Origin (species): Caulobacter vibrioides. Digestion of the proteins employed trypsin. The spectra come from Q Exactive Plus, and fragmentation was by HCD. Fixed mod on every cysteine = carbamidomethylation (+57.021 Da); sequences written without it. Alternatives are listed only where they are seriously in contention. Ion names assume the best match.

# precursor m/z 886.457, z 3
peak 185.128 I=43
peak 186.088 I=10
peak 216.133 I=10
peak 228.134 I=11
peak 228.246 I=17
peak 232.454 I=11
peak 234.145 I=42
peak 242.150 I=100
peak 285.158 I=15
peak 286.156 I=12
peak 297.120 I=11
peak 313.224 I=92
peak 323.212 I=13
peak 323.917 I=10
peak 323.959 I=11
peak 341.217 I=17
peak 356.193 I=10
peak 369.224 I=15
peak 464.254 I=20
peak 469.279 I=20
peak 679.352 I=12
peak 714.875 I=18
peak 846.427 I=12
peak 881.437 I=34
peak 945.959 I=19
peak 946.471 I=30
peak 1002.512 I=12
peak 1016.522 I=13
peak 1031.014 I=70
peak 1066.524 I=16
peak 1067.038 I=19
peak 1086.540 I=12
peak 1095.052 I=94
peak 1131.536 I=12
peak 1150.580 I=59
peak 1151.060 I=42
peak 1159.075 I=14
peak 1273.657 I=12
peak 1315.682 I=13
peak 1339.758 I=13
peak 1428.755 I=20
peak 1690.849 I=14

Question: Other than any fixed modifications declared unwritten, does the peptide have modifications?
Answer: Modifications to report: none.

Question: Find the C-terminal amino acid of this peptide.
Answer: Residue: lysine (K).

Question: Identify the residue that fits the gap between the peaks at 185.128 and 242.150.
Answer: A residue mass of 57.021, that of glycine (G), matches the observed gap of 57.022.

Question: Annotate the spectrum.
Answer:
- y2, 234.145
- y4, 464.254
- y9, 1016.522
- y10, 1131.536
- y12, 1315.682
- y13, 1428.755
- y13^2, 714.875
- y15, 1690.849
- y16^2, 881.437
- y17^2, 945.959
- y18^2, 1002.512
- y19^2, 1031.014
- y20^2, 1066.524
- y21^2, 1095.052
- y22^2, 1159.075
- b2, 185.128
- b3, 242.150
- b4, 341.217
- b5, 469.279
- y2-H2O, 216.133
- y21-NH3^2, 1086.540
- y22-NH3^2, 1150.580
- b4-H2O, 323.212
- a4, 313.224
- int. QG, 186.088
- int. VQ, 228.134
- int. GVQ, 285.158
- int. AGVQ, 356.193

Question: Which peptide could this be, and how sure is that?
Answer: {"LAGVQGAGLEAFDLAIDRPSPDMVSK": 0.99}

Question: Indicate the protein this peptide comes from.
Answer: Nicotinate-nucleotide--dimethylbenzimidazole phosphoribosyltransferase (CCNA_01367, A0A0H3C745), residues 90 to 115.

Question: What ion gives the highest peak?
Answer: For m/z 242.150, the assignment is b3: the first 3 residues (LAG), charge 1+.

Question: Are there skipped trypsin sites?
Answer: The peptide contains none.

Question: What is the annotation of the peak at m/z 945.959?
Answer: For m/z 945.959, the assignment is y17^2: the last 17 residues (EAFDLAIDRPSPDMVSK), charge 2+.